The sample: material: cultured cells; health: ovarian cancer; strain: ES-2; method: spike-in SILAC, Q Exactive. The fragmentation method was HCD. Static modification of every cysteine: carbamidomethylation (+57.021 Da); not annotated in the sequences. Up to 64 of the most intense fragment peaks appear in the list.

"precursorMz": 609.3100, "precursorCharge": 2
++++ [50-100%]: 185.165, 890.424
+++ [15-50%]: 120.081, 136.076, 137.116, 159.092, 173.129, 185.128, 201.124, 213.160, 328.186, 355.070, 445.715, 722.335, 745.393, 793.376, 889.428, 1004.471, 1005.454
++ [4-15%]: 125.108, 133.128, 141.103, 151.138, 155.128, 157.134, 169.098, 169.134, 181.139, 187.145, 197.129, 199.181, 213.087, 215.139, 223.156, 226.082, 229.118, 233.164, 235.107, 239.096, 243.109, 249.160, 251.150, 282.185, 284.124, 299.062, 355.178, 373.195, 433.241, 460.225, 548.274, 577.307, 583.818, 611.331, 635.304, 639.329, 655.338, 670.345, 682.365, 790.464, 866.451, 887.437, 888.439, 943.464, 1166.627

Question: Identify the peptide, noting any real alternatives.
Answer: VLN[+0.9840]PASSSWQK
Match confidence: high
Other possibilities: -

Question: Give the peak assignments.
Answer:
imm. W: 159.09
a2: 185.17
internal N[+0.9840]P: 213.09
b2: 213.16
internal LN[+0.9840]: 229.12
internal N[+0.9840]PA: 284.12
b3: 328.19
y8^2: 445.72
y4: 548.27
y5: 635.30
b7: 670.35
y6: 722.34
y7: 793.38
y8: 890.42
b9: 943.46
y9: 1005.45